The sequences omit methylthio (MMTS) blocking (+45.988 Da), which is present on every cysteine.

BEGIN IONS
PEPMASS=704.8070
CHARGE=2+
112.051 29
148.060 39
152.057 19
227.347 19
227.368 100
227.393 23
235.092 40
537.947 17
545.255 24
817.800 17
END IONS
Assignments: 148.060 = y_1, 235.092 = y_2, 545.255 = b_5
Peptide: ESTNLGNLEESSE
Reliability: 0.90
Formula: C55H89N15O28 | Precursor mass error: -0.5 ppm | Share of listed intensity explained: 32% | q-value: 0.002 | From protein: Rab proteins geranylgeranyltransferase component A 1 (CHM, P24386) | Precursor neutral mass: 1407.599 Da | Residues whose order the peaks leave open: E1-L5, G6-S11

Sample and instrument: This sample is of Homo sapiens origin. Sample conditions: strain: HEK293T; material: whole-cell lysate; extract: none (whole-cell digest); pool: Control-PEROXO and HA-PEROXO cells combined, high pH fractionated. Cleaved with trypsin. The mass spectrometer was Q Exactive HF-X.